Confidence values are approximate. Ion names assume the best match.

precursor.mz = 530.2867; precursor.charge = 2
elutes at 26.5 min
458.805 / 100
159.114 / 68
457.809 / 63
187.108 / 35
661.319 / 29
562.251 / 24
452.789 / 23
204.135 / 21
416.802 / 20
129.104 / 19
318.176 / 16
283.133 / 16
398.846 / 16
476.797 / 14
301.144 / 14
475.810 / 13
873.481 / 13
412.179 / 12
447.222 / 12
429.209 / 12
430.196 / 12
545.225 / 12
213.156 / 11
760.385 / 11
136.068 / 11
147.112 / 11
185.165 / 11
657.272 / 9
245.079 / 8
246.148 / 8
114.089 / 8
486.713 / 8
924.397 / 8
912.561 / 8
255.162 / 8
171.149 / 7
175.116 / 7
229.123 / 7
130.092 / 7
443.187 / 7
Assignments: y1 +K at 147.112, y2 +G at 204.135, y3 +N at 318.176, y4 +E at 447.222, y5 +D at 562.251, y6 +V at 661.319, y7 +V at 760.385, y8 +I at 873.481, b2 +SV at 187.108, y1-H2O at 129.104, y4-H2O at 429.209, y4-NH3 at 430.196, y5-NH3 at 545.225, a2 at 159.114
Match: SVIVVDENGK (high, 99%)
PTMs: none
Elemental formula: C45H78N12O17
Calculated monoisotopic mass: 1058.5608 Da
Precursor error: -1.8 ppm
Bond coverage: 8 of 9
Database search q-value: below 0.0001
Protein match: Thiol peroxidase (tpx, Q8NRG3)
Residues: 132-141

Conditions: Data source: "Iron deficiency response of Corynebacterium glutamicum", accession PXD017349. The sample was prepared from Corynebacterium glutamicum ATCC 13032. Cells disrupted by bead beating; soluble proteins digested in solution with trypsin; ultrafiltered through a 10 kDa filter; nanoLC-MS/MS shotgun (DDA) and SWATH-MS on a TripleTOF 6600. Cleavage enzyme: trypsin. Instrument used: TripleTOF 6600.